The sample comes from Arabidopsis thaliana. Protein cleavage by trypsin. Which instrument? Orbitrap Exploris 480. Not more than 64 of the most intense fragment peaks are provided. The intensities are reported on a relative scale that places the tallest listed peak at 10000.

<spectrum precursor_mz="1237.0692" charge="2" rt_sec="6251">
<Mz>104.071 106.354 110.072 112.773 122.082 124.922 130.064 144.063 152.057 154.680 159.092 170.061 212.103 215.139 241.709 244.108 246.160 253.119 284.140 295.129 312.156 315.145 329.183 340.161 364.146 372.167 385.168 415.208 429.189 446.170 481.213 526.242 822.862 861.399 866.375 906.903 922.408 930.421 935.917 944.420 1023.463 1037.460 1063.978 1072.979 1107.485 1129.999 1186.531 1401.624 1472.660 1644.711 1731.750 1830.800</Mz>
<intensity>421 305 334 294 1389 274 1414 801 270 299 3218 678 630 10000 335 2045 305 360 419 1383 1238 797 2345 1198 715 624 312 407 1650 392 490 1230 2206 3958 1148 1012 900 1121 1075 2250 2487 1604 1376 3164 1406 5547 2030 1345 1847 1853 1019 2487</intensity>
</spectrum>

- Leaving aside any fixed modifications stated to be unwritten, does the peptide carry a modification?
  No, there is none to report.

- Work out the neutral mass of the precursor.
  2472.124 Da. Working: subtract the proton mass 1.00728 from the m/z, then multiply by 2.

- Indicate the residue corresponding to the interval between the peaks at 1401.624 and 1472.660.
  The match is alanine (A): gap 71.036, residue mass 71.037.

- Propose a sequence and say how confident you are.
  WPNQPTHPNNSGAAGDSVGWANPV - 99%

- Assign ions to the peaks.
  immonium H at 110.072, immonium W at 159.092, internal-PN at 212.103, y2 at 215.139, internal-GW at 244.108, b2 at 284.140, y3-17 at 312.156, internal-GWA at 315.145, y3 at 329.183, internal-PNQ at 340.161, internal-WAN at 372.167, internal-GWAN at 429.189, b4 at 526.242, b16(2+) at 822.862, b7 at 861.399, b17(2+) at 866.375, b18-18(2+) at 906.903, b19-17(2+) at 935.917, b19(2+) at 944.420, b20(2+) at 1037.460, b21-18(2+) at 1063.978, b21(2+) at 1072.979, b22(2+) at 1129.999, b10 at 1186.531, b13 at 1401.624, b14 at 1472.660, b16 at 1644.711, b17 at 1731.750, b18 at 1830.800

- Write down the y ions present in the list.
  y2 and y3.

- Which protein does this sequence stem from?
  ATP-dependent helicase BRM (BRM, Q6EVK6), residues 2155 to 2178; the same sequence is also encoded elsewhere (other genes: 3).